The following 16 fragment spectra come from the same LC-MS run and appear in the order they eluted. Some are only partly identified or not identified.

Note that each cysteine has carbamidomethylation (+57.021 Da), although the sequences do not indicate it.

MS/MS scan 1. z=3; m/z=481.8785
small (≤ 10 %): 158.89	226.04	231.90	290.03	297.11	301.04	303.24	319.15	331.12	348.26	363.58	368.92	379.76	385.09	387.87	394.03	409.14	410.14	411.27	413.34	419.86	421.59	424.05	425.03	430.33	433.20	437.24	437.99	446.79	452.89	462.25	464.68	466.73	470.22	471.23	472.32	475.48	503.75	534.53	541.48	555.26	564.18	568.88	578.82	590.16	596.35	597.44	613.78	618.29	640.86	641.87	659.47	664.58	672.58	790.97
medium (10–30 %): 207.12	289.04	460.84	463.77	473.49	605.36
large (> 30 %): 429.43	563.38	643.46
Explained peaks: 289.04 = y2, 460.84 = y4, 563.38 = y10++, 643.46 = y11++, 429.43 = y11+++, 158.89 = b2, 446.79 = y12-H2O+++
Best candidate: SACGNVEHQGDNR (0.50) / other (0.50)

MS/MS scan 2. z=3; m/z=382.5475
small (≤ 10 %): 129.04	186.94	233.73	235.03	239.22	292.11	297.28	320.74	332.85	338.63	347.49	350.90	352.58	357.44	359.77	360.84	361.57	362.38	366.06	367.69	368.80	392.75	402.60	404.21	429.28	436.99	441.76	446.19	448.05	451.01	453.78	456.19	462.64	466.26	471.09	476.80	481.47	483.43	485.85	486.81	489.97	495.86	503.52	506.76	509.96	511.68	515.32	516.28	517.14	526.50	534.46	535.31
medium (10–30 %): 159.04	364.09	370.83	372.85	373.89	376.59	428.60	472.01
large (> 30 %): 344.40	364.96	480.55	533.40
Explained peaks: none
Best candidate: unknown

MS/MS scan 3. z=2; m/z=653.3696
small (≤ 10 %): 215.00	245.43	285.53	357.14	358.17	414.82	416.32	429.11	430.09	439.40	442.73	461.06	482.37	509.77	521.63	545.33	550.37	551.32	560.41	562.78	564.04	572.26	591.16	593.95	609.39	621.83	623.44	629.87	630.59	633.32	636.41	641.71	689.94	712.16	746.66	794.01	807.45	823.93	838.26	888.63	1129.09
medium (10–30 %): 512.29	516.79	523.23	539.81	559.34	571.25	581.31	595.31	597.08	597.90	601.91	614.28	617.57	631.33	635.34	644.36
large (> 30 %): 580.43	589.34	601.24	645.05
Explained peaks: none
Best candidate: unknown

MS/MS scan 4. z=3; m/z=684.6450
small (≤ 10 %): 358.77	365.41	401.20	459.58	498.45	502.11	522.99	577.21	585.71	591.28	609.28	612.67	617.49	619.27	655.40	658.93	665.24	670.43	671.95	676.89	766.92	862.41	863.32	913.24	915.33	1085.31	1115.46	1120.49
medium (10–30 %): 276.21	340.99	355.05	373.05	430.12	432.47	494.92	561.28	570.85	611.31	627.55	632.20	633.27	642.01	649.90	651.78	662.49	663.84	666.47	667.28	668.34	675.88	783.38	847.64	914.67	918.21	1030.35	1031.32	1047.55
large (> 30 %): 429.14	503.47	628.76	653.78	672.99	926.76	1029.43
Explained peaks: 432.47 = y3, 561.28 = y4, 503.47 = y8++, 1120.49 = y9, 675.88 = y11++, 926.76 = y15++, 401.20 = b7++, 1047.55 = b9, 617.49 = y10-H2O++, 783.38 = b7-H2O, 915.33 = b8-NH3, 1029.43 = b9-H2O, 1030.35 = b9-H2O 13C
Best candidate: EAESERVMDSNDQEKER (0.80) / other (0.20)

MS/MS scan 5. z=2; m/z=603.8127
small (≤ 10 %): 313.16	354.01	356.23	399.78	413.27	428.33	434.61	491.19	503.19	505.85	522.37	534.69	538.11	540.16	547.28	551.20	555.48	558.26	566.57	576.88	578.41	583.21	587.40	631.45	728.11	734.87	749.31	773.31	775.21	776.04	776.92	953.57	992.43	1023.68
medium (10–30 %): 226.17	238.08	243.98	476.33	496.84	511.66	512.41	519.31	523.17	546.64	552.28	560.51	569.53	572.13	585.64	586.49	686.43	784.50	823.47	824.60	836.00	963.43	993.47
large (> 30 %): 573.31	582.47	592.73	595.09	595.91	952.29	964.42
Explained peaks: 243.98 = y2, 558.26 = y4, 686.43 = y5, 823.47 = y6, 476.33 = y8++, 560.51 = y10++, 313.16 = b4, 963.43 = b9, 226.17 = y2-H2O, 238.08 = b3-H2O, 503.19 = b6-H2O, 631.45 = b7-H2O, 356.23 = a5, 595.09 = parent-H2O++
Best candidate: SPAGAHQWQPK (0.98)
PTMs: none | Intensity explained: 30% | Order not shown by the fragments: P2-A3, W8-Q9, P10-K11

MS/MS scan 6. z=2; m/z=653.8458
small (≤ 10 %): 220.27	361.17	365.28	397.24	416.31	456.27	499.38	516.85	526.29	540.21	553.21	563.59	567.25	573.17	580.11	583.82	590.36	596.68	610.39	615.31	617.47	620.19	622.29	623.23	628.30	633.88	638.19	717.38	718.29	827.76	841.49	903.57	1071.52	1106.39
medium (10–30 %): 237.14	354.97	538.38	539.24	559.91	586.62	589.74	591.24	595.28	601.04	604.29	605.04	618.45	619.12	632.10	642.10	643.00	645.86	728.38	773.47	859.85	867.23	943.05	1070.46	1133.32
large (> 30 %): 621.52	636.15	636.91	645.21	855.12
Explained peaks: 361.17 = y2, 728.38 = y5, 841.49 = y6, 1070.46 = y8, 604.29 = y9++, 237.14 = b2, 365.28 = b3, 610.39 = y4-NH3, 645.21 = parent-H2O++, 1071.52 = y8 13C
Best candidate: VHQTLTEHWR (0.85) / other (0.15)
PTMs: none | Intensity explained: 23% | Order not shown by the fragments: T6-H8, W9-R10

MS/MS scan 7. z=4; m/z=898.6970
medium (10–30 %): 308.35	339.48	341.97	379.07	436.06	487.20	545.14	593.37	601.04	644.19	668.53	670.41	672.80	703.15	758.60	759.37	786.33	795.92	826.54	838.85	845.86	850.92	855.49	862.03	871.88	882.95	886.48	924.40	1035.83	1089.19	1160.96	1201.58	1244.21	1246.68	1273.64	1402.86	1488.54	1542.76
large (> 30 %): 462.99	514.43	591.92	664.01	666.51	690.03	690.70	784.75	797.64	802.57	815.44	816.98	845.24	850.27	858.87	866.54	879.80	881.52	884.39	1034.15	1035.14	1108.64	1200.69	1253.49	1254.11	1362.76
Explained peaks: none
Best candidate: not identified

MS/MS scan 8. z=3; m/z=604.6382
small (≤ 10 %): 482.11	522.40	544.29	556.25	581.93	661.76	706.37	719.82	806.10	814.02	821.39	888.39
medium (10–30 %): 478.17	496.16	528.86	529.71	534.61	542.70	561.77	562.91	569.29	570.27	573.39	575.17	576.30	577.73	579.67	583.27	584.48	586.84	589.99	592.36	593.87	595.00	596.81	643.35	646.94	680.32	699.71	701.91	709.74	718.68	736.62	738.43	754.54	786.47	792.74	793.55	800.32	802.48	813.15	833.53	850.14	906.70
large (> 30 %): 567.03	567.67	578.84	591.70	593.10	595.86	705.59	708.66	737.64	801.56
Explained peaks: 708.66 = y12++, 737.64 = y13++, 801.56 = y14++, 850.14 = y15++, 567.03 = y15+++, 821.39 = b7, 833.53 = b15++
Best candidate: LPQGFDYAQADMATRK (0.75) / other (0.25)

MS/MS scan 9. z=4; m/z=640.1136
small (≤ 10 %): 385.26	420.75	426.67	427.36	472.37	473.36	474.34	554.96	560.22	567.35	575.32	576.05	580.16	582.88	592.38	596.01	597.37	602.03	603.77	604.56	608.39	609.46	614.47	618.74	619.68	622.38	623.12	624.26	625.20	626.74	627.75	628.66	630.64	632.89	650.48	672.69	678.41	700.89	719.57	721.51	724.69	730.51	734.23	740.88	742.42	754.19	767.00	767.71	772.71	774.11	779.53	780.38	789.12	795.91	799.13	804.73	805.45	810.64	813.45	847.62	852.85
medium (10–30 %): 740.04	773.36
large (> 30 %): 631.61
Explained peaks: none
Best candidate: no peptide assigned

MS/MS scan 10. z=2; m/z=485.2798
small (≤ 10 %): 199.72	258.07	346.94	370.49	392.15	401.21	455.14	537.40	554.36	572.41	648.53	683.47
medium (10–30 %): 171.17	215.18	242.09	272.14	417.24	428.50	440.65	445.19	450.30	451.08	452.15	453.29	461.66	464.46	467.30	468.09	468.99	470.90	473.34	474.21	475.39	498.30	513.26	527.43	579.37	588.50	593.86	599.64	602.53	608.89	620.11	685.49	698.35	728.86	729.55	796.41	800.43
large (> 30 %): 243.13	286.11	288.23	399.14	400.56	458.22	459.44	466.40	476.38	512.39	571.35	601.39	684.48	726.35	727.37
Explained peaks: 272.14 = y2, 401.21 = y3, 458.22 = y4, 571.35 = y5, 684.48 = y6, 286.11 = b3, 512.39 = b5, 698.35 = b7, 258.07 = a3, 399.14 = b4 or y7++, 476.38 = parent-H2O++, 513.26 = b5 13C, 572.41 = y5 13C, 685.49 = y6 13C
Best candidate: DGILLGEPR (0.75) / other (0.25)

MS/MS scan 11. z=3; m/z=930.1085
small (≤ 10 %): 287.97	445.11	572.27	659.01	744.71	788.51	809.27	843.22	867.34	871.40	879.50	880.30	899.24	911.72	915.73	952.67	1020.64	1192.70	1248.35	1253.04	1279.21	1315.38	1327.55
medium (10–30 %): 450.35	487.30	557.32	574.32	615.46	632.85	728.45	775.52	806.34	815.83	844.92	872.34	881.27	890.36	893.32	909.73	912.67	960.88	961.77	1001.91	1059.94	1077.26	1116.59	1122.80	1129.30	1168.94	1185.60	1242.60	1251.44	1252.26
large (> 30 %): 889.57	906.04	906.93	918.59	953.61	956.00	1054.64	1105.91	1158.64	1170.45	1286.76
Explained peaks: 574.32 = y4, 287.97 = y4++, 788.51 = y6, 632.85 = y10++, 572.27 = y14+++, 906.04 = y15++, 1077.26 = y18++, 1105.91 = y19++, 1170.45 = y20++, 1251.44 = y21++, 1315.38 = y22++, 450.35 = b4, 879.50 = b8, 806.34 = b15++, 557.32 = y4-NH3
Best candidate: TGQYEGNEVPYASQSQFNVDGRWR (0.90)
PTMs: none | Intensity explained: 30% | Order not shown by the fragments: T1-G2, N7-E8, Y11-Q14, Q16-N18, V19-D20, G21-R24

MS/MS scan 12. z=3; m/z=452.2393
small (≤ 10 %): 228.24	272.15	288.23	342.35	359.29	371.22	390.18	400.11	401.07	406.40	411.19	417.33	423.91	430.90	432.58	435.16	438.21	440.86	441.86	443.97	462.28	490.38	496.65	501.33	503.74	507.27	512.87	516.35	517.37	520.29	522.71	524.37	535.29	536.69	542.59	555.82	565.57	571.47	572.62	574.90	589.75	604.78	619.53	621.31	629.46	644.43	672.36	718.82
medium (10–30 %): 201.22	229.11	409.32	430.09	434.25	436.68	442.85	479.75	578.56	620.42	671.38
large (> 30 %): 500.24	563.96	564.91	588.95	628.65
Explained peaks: 409.32 = y3, 524.37 = y4, 671.38 = y5, 400.11 = y6++, 563.96 = y9++, 628.65 = y10++, 229.11 = b2, 342.35 = b3, 440.86 = y7-H2O++, 201.22 = a2, 672.36 = y5 13C
Best candidate: VELDVKFDFDK (0.85) / other (0.15)
PTMs: none | Intensity explained: 36% | Order not shown by the fragments: D4-V5, F9-K11

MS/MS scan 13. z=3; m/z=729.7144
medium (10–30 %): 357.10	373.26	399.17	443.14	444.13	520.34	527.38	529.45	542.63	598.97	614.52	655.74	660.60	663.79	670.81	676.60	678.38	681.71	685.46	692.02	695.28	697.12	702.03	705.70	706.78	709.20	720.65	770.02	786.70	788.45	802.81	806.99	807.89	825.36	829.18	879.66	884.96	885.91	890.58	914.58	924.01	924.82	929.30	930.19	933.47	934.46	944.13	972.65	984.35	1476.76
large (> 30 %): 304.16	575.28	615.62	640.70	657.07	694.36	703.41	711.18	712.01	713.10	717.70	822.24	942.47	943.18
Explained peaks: 304.16 = y2, 575.28 = y5, 712.01 = y6, 825.36 = y7, 692.02 = y17+++, 681.71 = b11++, 806.99 = b13++, 884.96 = b15++, 942.47 = b16++, 694.36 = y6-H2O, 933.47 = b16-H2O++, 695.28 = y6-H2O 13C
Best candidate: NLPRPYVMLYDLHGVDER (0.60) / other (0.40)

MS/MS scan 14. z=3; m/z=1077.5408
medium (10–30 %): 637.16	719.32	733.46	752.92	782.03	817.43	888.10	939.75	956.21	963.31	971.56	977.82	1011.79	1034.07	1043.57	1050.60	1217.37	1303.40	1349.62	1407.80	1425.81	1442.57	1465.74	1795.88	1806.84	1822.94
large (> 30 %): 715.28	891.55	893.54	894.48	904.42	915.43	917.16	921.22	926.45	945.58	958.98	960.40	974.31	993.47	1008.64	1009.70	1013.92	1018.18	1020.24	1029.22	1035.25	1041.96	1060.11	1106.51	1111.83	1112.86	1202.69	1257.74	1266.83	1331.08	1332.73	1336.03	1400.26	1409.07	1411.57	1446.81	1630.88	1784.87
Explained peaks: none
Best candidate: unidentified

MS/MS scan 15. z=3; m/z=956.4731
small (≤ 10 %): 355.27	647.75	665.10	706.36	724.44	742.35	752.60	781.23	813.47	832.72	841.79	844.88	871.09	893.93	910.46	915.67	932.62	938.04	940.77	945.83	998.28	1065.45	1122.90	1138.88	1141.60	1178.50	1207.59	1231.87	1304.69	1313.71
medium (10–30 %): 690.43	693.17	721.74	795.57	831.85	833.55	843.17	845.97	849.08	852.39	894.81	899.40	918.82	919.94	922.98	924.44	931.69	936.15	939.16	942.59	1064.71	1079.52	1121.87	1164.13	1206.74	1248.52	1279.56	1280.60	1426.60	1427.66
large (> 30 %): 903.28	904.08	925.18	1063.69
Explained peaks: 852.39 = y7, 1063.69 = y9, 1178.50 = y10, 1279.56 = y11, 1426.60 = y12, 831.85 = y14++, 1248.52 = y21++, 706.36 = b6, 903.28 = b15++, 893.93 = b15-H2O++, 942.59 = b16-H2O++, 721.74 = b12++ or y18+++, 1064.71 = y9 13C
Best candidate: DKEGLYEIEKHVFTDPNTNSLMMR (0.90)
PTMs: none | Intensity explained: 33% | Order not shown by the fragments: D1-E3, G4-Y6, E7-K10, H11-V12, P16-N17, T18-R24

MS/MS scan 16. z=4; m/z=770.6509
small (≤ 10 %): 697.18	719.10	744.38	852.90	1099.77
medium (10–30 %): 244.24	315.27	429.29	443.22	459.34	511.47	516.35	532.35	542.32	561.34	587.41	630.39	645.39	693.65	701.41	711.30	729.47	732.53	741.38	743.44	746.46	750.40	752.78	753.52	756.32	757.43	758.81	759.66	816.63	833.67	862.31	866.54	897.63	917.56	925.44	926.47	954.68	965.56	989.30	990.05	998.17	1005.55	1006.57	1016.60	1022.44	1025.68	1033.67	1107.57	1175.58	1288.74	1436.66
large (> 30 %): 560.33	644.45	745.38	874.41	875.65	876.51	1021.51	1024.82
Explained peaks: none
Best candidate: unidentified

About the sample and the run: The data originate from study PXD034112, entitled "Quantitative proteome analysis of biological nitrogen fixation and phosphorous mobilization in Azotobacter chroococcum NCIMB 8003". Label-free quantitative proteomics of the free-living diazotroph Azotobacter chroococcum grown under nitrogen-fixing (diazotrophic) and/or phosphorus-mobilizing conditions. Cells were sampled at matched growth and consumption rates to compare proteome changes between conditions. The dataset was later reanalysed to test how statistical methods affect functional enrichment. Sample details: organism: Azotobacter chroococcum; strain: NCIMB 8003; material: cells. The proteins had been digested by trypsin. Peptides were fragmented with CID and the spectra were recorded on Orbitrap Fusion. MS2 resolution: low (0.5 m/z tolerance).